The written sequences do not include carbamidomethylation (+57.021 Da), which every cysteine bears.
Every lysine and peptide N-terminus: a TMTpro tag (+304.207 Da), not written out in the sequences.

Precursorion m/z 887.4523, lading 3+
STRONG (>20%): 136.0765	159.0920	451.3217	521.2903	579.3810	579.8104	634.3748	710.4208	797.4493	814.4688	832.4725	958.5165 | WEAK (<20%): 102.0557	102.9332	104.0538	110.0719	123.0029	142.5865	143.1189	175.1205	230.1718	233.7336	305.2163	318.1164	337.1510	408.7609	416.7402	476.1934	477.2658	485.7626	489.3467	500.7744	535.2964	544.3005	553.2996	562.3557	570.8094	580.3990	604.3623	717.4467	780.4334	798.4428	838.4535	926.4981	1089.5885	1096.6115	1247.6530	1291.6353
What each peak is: 102.0557 Imm-E, 104.0538 Imm-M, 159.0920 Imm-W, 305.2163 intact tag, 451.3217 y1, 521.2903 b2, 562.3557 y2-NH3, 579.3810 y2, 634.3748 b3, 710.4208 y3, 780.4334 y4-NH3, 797.4493 y4, 814.4688 b5-H2O, 832.4725 b5, 926.4981 y5, 1096.6115 y7, 1247.6530 b9
Suggested sequence: TDLPTWSAAMDAGLESMQK [90%]
Modifications: only the fixed ones | Calculated mass: 2659.3483 Da | Precursor mass error: -5.0 ppm | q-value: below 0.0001 | Organism: Mus musculus | Measured neutral mass: 2659.335 Da

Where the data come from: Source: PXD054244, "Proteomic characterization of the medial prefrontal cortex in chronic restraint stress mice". The sample originates from Mus musculus. The sample: material: medial prefrontal cortex. Digest: trypsin. Instrument used: Orbitrap Fusion Lumos.